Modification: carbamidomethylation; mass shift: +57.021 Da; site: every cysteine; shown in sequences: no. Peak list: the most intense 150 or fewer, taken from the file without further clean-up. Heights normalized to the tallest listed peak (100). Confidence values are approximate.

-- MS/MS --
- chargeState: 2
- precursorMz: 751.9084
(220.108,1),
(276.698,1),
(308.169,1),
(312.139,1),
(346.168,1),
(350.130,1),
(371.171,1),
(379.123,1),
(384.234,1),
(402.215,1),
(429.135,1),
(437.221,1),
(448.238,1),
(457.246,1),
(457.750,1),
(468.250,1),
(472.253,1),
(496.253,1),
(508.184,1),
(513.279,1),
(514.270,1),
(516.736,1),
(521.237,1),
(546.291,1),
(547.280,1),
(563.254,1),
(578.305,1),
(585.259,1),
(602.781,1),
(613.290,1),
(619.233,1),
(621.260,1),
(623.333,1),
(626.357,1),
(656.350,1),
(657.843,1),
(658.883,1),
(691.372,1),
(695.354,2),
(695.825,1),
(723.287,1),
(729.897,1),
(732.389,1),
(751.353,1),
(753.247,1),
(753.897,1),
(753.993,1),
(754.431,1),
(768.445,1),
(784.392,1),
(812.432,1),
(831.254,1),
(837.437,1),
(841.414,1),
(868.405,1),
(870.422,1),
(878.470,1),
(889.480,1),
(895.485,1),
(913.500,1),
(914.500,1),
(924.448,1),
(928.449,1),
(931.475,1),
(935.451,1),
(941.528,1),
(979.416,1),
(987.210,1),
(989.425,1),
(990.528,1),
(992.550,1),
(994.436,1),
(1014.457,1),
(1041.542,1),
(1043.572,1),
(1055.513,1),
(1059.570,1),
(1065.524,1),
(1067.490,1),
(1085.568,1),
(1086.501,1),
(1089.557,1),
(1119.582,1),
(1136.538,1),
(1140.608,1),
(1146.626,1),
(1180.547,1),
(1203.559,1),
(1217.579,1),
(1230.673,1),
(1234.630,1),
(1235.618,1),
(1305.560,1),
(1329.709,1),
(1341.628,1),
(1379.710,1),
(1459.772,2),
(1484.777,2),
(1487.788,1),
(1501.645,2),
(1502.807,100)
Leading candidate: IRNEIWTQVSTR (very likely)
PTMs: none
Formula: C65H107N21O20
Precursor error: +1.4 ppm
Matched intensity: 71%
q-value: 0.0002
Source protein: Collagen alpha-5(VI) chain (Col6a5, A6H584)
Location: 445-456
Precursor neutral mass: 1501.802 Da
Assigned peaks: 691.372 is y6, 990.528 is y8 +IW, 1119.582 is y9 +E, 695.354 is y11^2 +RN, 384.234 is b3 +IRN, 513.279 is b4 +E, 626.357 is b5 +I, 812.432 is b6 +W, 913.500 is b7 +T, 457.246 is b7^2, 1041.542 is b8 +Q, 1140.608 is b9 +V, 346.168 is y3-NH3, 496.253 is b4-NH3, 895.485 is b7-H2O, 448.238 is b7-H2O^2, 656.350 is b11-NH3^2, 1502.807 is precursor

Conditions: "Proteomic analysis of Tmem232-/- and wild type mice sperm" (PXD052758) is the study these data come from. Derived from Mus musculus. The sample: material: sperm from caudal epididymis; time: 8 weeks old; multiplexed genotypes: Tmem232 knockout and wild type. Digest: trypsin. The data come from timsTOF Pro. The peak lists were processed by MaxQuant, which moves fragments of known charge to their 1+ m/z.